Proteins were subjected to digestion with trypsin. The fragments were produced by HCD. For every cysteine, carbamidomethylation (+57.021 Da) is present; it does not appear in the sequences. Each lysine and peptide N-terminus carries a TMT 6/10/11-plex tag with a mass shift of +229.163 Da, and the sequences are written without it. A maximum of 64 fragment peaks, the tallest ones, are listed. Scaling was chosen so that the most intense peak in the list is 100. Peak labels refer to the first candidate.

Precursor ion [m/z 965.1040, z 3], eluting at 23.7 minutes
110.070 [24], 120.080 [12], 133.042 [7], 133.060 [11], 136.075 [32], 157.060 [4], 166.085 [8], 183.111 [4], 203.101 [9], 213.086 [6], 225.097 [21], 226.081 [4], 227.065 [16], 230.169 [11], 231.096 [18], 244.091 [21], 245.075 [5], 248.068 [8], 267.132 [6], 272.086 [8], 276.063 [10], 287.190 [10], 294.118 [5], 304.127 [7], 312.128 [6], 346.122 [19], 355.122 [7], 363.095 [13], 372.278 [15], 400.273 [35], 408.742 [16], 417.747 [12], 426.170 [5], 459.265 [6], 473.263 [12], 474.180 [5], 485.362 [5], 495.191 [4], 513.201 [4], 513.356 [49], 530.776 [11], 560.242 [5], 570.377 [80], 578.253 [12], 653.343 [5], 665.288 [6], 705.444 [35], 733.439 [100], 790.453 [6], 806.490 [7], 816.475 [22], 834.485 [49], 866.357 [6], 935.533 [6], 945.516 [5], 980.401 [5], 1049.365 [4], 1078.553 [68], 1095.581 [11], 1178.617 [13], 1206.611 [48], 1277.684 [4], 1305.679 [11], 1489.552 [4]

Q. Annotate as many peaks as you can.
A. 166.085 [y1 +F], 267.132 [y2 +T], 578.253 [y5 +HSS], 665.288 [y6 +S], 866.357 [y8 +SN], 980.401 [y9 +N], 1489.552 [y13], 287.190 [b1 +G], 400.273 [b2 +I], 513.356 [b3 +L], 570.377 [b4 +G], 733.439 [b5 +Y], 834.485 [b6 +T], 1078.553 [b8 +ED], 1206.611 [b9 +Q], 1305.679 [b10 +V], 560.242 [y5-H2O], 816.475 [b6-H2O], 945.516 [b7-H2O], 372.278 [a2], 485.362 [a3], 705.444 [a5], 806.490 [a6], 1178.617 [a9], 1277.684 [a10], 203.101 [internal TE-CO], 213.086 [internal TE-H2O], 225.097 [internal SH], 227.065 [internal ED-H2O], 231.096 [internal TE], 244.091 [internal DQ], 245.075 [internal ED], 248.068 [internal SC], 276.063 [internal CD], 294.118 [internal SHS-H2O], 312.128 [internal SHS], 346.122 [internal TED], 363.095 [internal SCD], 426.170 [internal SNSH], 474.180 [internal TEDQ], 110.070 [H immonium], 120.080 [F immonium], 133.042 [C(cam) immonium], 136.075 [Y immonium], 230.169 [cleaved tag]

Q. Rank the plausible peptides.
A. GILGYTEDQVVSCDFNSNSHSSTF
Confidence: high
Close rivals: none close

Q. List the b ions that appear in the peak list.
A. b1, b2, b3, b4, b5, b6, b8, b9 and b10.